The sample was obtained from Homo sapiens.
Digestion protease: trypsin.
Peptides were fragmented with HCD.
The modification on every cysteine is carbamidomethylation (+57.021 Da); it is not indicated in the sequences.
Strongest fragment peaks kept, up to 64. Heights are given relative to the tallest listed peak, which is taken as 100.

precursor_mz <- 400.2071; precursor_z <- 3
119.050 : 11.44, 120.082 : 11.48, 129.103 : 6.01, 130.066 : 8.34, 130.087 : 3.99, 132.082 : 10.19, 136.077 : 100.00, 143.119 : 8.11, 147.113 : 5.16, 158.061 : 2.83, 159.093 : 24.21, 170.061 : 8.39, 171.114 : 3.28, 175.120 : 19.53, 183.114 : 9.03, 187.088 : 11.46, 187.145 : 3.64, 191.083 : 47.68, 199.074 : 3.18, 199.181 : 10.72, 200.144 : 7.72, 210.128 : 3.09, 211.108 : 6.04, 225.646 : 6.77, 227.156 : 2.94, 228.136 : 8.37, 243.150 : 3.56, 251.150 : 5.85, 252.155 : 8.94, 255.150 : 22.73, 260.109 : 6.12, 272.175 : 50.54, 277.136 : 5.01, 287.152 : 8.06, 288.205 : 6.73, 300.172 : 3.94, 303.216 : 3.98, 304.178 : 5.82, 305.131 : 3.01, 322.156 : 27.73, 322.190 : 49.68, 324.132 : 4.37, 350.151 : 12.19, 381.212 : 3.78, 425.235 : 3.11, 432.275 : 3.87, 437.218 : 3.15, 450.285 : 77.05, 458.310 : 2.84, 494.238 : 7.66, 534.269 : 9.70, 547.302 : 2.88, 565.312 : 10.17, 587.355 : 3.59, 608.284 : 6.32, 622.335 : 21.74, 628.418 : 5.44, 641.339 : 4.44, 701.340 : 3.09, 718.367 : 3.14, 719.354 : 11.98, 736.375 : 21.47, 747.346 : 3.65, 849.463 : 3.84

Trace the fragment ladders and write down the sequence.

In neutral form, the 3+ precursor at m/z 400.2071 has a mass of 1197.599 Da.

From a start of water plus a proton (19.018), the y ions read from the C-terminal end:
y1 147.113: +128.095 = K
y2 303.216: +156.103 = R
y3 450.285: +147.069 = F
y4 565.312: +115.027 = D
y5 622.335: +57.023 = G
y6 736.375: +114.040 = N
y7 849.463: +113.088 = L/I
Remaining mass between the last y ion and MH+: 349.14 = a gap, perhaps W + Y

Reading, N- to C-terminus: (349.14 Da)LNGDFRK (unresolved stretches are given as masses). Any L could be I.

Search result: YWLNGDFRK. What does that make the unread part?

Gap 349.14 -> YW (349.143)
Whole peptide: calculated 1197.593 Da, measured 1197.599.

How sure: 99%
Matched peaks: y1 = 147.113, y2 = 303.216, y3 = 450.285, y3(2+) = 225.646, y4 = 565.312, y5 = 622.335, y6 = 736.375, y7 = 849.463, y7(2+) = 425.235, b2 = 350.151, y1-H2O = 129.103, y1-NH3 = 130.087, y3-H2O = 432.275, y4-H2O = 547.302, y6-H2O = 718.367, y6-NH3 = 719.354, a2 = 322.156, internal-LN = 228.136, internal-WL-CO = 272.175, internal-WL = 300.172, internal-FR = 304.178, Imm-F = 120.082, Imm-Y = 136.077, Imm-W = 159.093